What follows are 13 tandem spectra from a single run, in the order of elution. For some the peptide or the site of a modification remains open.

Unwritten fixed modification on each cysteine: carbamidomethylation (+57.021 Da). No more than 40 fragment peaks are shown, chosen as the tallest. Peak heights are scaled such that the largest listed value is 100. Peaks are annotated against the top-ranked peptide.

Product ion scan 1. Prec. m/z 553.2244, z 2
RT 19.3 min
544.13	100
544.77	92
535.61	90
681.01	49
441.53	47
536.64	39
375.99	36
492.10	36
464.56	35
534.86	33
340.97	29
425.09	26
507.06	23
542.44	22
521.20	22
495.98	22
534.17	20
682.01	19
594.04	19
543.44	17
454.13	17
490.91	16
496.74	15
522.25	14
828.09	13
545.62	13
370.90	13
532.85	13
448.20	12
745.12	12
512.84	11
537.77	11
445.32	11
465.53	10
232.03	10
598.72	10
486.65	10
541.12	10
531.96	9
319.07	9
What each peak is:
232.03  y2 +GR
319.07  y3 +S
375.99  y4 +G
507.06  y5 +M
594.04  y6 +S
681.01  y7 +S
340.97  y7^2+
828.09  y8 +M(ox)
495.98  y9^2+ +Y
425.09  b4
544.13  precursor-18^2+
682.01  y7 isotope
Proposed peptide: GGYM(ox)SSMGSGR 99%
Mods: oxidation on M4
Share of listed intensity explained: 35%

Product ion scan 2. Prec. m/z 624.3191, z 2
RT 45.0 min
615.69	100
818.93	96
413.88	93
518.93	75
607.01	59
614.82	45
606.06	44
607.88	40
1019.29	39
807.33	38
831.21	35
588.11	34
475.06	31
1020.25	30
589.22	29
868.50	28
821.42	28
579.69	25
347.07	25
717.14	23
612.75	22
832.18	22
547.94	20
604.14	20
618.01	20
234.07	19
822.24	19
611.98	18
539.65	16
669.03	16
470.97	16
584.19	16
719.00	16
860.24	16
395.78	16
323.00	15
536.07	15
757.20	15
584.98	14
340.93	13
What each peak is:
234.07  y2 +SK
347.07  y3 +I
475.06  y4 +Q
588.11  y5 +L
717.14  y6 +E
831.21  y7 +N
1019.29  y9 +GM
614.82  precursor-18^2+
832.18  y7 isotope
1020.25  y9 isotope
Proposed peptide: LDGMNELQISK 99%
Mods: none
Share of listed intensity explained: 24%

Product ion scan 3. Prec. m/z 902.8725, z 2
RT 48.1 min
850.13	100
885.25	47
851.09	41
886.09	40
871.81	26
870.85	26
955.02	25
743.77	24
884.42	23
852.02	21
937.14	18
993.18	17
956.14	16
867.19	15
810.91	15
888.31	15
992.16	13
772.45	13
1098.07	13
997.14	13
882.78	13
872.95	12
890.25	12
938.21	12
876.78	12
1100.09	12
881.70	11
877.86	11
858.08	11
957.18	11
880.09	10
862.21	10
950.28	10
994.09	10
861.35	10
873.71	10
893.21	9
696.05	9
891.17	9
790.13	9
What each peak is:
696.05  y6
850.13  y8 +PG
997.14  y9 +M(ox)
1098.07  y10 +T
955.02  b8
790.13  b7-18
937.14  b8-18
851.09  y8 isotope
938.21  b8-18 isotope
956.14  b8 isotope
Proposed peptide: LFEDAMTM(ox)PGGM(ox)GEMR 55% or LFEDAMTM(ox)PGGMGEM(ox)R 35% or something unlisted 10%
Same sequence; the site is what is uncertain.

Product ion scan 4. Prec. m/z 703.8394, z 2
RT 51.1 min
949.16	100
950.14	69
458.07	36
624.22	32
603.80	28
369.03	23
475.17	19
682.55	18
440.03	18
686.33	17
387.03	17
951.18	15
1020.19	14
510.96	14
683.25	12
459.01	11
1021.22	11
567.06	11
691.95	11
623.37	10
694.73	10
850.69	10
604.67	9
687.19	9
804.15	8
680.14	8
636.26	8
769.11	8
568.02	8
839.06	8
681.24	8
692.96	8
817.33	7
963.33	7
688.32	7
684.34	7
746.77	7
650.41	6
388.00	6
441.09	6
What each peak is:
567.06  y5
680.14  y6 +L
949.16  y9 +PGD
475.17  y9^2+
1020.19  y10 +A
603.80  y11^2+ +W
387.03  b3 +EAW
458.07  b4 +A
369.03  b3-18
440.03  b4-18
694.73  precursor-18^2+
388.00  b3 isotope
441.09  b4-18 isotope
459.01  b4 isotope
950.14  y9 isotope
1021.22  y10 isotope
Proposed peptide: EAWAPGDLGYATR 90%
Mods: none
Share of listed intensity explained: 60%

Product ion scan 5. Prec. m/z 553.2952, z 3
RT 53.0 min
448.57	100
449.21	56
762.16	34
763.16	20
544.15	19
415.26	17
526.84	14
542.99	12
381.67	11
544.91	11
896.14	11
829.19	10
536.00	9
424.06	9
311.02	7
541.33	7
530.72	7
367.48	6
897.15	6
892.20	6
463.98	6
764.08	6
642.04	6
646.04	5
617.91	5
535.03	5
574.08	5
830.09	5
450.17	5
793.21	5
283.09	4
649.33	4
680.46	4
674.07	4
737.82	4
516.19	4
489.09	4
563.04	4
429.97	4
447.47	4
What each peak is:
574.08  y5
896.14  y8 +PPQ
448.57  y8^2+
617.91  y11^2+ +QPL
311.02  b2 +FY
424.06  b3 +L
649.33  b5 +QP
762.16  b6 +L
381.67  b6^2+
542.99  b9^2+ +PPQ
283.09  a2
763.16  b6 isotope
897.15  y8 isotope
Proposed peptide: FYLQPLPPQEAAQR 90%
Mods: none
Share of listed intensity explained: 49%

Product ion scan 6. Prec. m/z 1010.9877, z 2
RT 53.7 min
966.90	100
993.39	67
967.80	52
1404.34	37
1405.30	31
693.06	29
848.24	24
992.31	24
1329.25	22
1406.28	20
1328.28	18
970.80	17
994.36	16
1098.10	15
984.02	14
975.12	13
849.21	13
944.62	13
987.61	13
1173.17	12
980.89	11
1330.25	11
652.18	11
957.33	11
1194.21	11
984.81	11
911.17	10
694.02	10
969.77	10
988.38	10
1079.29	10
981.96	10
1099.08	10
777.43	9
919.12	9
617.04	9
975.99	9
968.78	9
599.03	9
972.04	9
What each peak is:
652.18  y5
848.24  y7 +PV
919.12  y8 +A
1079.29  y9 +C
1194.21  y10 +D
1404.34  y12 +PL
617.04  b6
1173.17  b11
599.03  b6-18
849.21  y7 isotope
1405.30  y12 isotope
Proposed peptide: NSQGETPLDCAPVTLQYK 90%
Mods: only the fixed ones
Share of listed intensity explained: 23%

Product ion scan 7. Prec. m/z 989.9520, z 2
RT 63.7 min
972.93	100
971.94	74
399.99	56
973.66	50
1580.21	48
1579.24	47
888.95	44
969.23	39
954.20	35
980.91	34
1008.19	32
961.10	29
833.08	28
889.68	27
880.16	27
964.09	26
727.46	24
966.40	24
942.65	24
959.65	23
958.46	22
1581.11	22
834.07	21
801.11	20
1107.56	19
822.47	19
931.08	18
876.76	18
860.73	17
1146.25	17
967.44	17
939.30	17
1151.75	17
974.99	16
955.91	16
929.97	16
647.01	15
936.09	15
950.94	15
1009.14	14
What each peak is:
399.99  y3 +PQR
801.11  y6 +CQL
1146.25  y9 +DTE
888.95  y14^2+
647.01  b6
833.08  b7 +W
1579.24  b13
929.97  y7 or b8-18
980.91  precursor-18^2+
1580.21  b13 isotope
Proposed peptide: DSPYALWDTECQLPQR 90%
Mods: only the fixed ones
Share of listed intensity explained: 29%

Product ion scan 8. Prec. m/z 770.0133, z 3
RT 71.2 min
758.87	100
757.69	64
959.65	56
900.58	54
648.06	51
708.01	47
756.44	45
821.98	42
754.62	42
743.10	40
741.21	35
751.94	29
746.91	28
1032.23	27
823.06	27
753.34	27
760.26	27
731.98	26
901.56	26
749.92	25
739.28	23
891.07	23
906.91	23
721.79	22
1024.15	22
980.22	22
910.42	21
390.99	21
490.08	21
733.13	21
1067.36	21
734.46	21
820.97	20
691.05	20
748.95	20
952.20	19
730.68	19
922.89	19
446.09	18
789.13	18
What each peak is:
390.99  y3 +ESR
490.08  y4 +V
648.06  y6 +SA
741.21  y14^2+
906.91  y17^2+ +PSF
708.01  b12^2+
751.94  b13^2+ +S
959.65  b18^2+
1024.15  b19^2+ +E
1067.36  b20^2+ +S
743.10  b13-18^2+
821.98  b15-18^2+
Proposed peptide: ATCYPSFMEQLSSSASAVESR 90%
Mods: only the fixed ones
Share of listed intensity explained: 33%

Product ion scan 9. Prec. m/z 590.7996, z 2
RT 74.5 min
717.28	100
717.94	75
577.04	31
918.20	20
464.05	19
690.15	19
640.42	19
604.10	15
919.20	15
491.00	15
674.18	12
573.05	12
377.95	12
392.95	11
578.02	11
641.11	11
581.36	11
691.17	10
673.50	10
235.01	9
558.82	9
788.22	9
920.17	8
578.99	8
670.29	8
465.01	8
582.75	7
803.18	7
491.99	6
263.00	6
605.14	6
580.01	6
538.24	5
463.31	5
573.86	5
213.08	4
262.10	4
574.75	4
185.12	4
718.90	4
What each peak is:
262.10  y2 +DK
392.95  y3 +M
464.05  y4 +A
577.04  y5 +L
690.15  y6 +I
803.18  y7 +L
918.20  y8 +D
263.00  b2 +DF
377.95  b3 +D
491.00  b4 +L
604.10  b5 +I
717.28  b6 +L
788.22  b7 +A
235.01  a2
465.01  y4 isotope
491.99  b4 isotope
578.02  y5 isotope
605.14  b5 isotope
691.17  y6 isotope
Proposed peptide: DFDLILAMDK 99%
Mods: none
Share of listed intensity explained: 57%

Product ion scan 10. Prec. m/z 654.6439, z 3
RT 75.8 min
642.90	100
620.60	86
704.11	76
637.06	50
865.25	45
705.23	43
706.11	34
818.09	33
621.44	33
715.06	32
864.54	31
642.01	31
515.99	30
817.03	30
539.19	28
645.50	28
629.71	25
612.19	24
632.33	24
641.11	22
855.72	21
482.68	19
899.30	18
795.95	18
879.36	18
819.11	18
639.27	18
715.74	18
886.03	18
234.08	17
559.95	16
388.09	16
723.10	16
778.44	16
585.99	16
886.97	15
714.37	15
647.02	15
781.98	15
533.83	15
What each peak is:
234.08  y2 +SK
704.11  y6
817.03  y7 +L
641.11  y11^2+
715.06  y12^2+ +F
778.44  y13^2+ +Q
533.83  b4
795.95  b6 +FD
629.71  b10^2+
865.25  b14^2+
515.99  b4-18
620.60  b10-18^2+
855.72  b14-18^2+
899.30  b15-18^2+
705.23  y6 isotope
Proposed peptide: EYLQFDFDSLDQNLSK 90%
Mods: none
Share of listed intensity explained: 43%

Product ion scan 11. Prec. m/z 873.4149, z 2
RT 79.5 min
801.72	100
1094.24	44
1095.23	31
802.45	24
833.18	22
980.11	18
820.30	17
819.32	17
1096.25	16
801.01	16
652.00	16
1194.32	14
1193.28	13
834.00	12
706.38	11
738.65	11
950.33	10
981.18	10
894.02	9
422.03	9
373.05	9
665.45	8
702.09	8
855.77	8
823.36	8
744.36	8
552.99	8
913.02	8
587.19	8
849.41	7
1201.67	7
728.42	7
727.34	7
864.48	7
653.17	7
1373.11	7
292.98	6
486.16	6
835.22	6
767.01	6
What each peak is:
373.05  y3 +VVR
486.16  y4 +L
587.19  y5 +T
702.09  y6 +D
833.18  y7 +M
980.11  y8 +F
1094.24  y9 +N
1193.28  y10 +V
727.34  y12^2+ +EM
292.98  b2 +YE
422.03  b3 +E
552.99  b4 +M
652.00  b5 +V
913.02  b7 +NF
1373.11  b11
653.17  b5 isotope
834.00  y7 isotope
981.18  y8 isotope
1095.23  y9 isotope
Proposed peptide: YEEMVNFMDTLVVR 99%
Mods: none
Share of listed intensity explained: 44%

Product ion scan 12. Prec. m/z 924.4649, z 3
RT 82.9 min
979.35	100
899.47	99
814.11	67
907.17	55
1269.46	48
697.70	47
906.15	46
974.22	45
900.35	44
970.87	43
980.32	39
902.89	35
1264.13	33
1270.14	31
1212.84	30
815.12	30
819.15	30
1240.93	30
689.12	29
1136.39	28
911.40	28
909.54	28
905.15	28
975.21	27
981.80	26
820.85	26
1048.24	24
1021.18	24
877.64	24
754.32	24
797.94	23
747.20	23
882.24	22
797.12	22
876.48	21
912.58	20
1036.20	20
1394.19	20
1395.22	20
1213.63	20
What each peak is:
1048.24  y9
1264.13  y11 +SE
689.12  y12^2+ +I
899.47  y16^2+
979.35  y17^2+ +C
1036.20  y18^2+ +I
814.11  b8
974.22  b9 +C
697.70  b13^2+
754.32  b14^2+ +I
797.94  b15^2+ +S
1212.84  b22^2+
1269.46  b23^2+ +I
797.12  b8-17
815.12  b8 isotope
975.21  b9 isotope
Proposed peptide: VAGDNIMICPPLIISENETDELISK 90%
Mods: only the fixed ones
Share of listed intensity explained: 48%

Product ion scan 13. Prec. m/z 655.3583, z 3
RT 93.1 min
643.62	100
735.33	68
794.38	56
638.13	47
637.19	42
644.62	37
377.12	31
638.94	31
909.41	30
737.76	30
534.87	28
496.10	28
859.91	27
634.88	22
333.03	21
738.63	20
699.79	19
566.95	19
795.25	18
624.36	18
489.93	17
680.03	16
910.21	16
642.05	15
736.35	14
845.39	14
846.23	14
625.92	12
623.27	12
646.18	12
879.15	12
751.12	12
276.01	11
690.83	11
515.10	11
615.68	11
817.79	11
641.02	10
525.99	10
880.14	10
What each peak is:
377.12  y3 +MVK
624.36  b11^2+
794.38  b14^2+ +QVL
859.91  b15^2+ +M
909.41  b16^2+ +V
Proposed peptide: VLM(ox)ENLAIEAFQVLMVK 90%
Mods: oxidation on M3
Share of listed intensity explained: 17%

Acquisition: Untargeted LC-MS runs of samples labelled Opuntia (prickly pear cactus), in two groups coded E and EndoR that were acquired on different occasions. Digestion enzyme: trypsin. These are CID spectra. MS2 resolution: low (0.5 m/z tolerance).